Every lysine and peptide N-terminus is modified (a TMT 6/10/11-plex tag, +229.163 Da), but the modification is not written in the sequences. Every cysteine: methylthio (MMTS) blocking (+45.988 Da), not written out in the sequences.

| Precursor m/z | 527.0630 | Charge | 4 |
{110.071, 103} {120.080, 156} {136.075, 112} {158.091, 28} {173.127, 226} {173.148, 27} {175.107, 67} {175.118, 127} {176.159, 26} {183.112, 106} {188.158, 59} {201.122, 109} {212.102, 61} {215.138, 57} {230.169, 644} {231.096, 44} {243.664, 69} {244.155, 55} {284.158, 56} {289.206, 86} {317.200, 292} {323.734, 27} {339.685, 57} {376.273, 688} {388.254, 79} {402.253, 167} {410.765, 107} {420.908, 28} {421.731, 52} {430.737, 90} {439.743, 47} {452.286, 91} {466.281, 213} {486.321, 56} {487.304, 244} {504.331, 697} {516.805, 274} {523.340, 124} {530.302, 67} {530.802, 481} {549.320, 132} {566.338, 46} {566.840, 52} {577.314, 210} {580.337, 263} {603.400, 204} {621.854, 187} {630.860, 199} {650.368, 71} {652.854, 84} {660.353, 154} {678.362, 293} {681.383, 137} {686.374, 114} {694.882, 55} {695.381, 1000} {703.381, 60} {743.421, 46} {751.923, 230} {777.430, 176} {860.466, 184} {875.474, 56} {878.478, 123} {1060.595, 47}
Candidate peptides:
1. SKEQEVTELVQK: firm, 99%
Molecular formula: C84[13C]12H164N19[15N]3O29; Mass error: -5.7 ppm; Explained intensity: 62%; Bond coverage: 10 of 11; Source protein: Ankycorbin (Rai14, Q5U312); Precursor neutral mass: 2104.223 Da; Order not fixed by the main ion series: K2-E3
Fragment annotation: y1 at 376.27; y2 at 504.33; y3 at 603.40; b1 at 317.20; b3^2+ at 402.25; b4^2+ at 466.28; b5 at 1060.60; b5^2+ at 530.80; b6^2+ at 580.34; b7^2+ at 630.86; b8^2+ at 695.38; b9^2+ at 751.92; y2-H2O at 486.32; y2-NH3 at 487.30; y2-NH3^2+ at 244.16; b7-H2O^2+ at 621.85; b8-H2O^2+ at 686.37; a1 at 289.21; VT-CO internal at 173.13; VT-H2O internal at 183.11; VT internal at 201.12; TE internal at 231.10; whole tag at 230.17

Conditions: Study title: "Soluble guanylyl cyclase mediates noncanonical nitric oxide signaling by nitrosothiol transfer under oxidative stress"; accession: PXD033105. The study covers Mus musculus and Rattus norvegicus. Proteolysis: trypsin. MS/MS acquired on Q Exactive HF.